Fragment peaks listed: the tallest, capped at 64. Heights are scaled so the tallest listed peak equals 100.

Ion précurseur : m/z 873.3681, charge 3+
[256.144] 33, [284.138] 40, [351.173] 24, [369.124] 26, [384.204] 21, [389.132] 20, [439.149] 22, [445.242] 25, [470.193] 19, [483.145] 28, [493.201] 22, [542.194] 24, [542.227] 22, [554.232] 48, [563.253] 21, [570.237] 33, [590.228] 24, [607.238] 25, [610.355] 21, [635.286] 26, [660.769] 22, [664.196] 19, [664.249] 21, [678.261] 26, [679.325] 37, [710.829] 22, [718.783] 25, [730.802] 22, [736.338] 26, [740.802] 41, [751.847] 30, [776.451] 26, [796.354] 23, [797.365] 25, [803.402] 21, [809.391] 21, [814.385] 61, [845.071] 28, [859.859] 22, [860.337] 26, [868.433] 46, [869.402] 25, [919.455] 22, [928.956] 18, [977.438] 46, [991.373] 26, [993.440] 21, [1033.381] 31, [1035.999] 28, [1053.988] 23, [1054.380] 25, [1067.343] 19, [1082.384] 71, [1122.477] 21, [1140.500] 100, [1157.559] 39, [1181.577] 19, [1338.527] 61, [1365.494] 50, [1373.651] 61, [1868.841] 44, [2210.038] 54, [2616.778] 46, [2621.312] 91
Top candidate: NAC(cam)HYFEC(cam)PWLYYSVGTC(cam)YK
Probability correct: 90%
Formula: C120H160N28O33S3; Theoretical neutral mass: 2617.0865 Da; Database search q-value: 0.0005; Source protein: Beta-defensin 38 (Defb38, Q7TNV7); Protein positions: 34-53; Measured neutral mass: 2617.082 Da; Residues whose order the peaks leave open: N1-C8, S14-K20
Fragment assignments: y_7 (814.385) | y_8 (977.438) | y_9 (1140.500) | b_8 (1082.384) | b_9²⁺ (590.228) | b_10 (1365.494) | y_4-NH3 (554.232) | y_7-H2O (796.354) | y_7-NH3 (797.365) | y_9-H2O (1122.477) | b_11-H2O²⁺ (730.802) | a_8 (1054.380)

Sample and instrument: The origin of the sample is Mus musculus. The sample: material: sperm from caudal epididymis; time: 8 weeks old; multiplexed genotypes: Tmem232 knockout and wild type. The sample was digested using trypsin. Tandem mass spectra were obtained on timsTOF Pro. Fragments with a clear isotope pattern were recalculated as singly charged ions.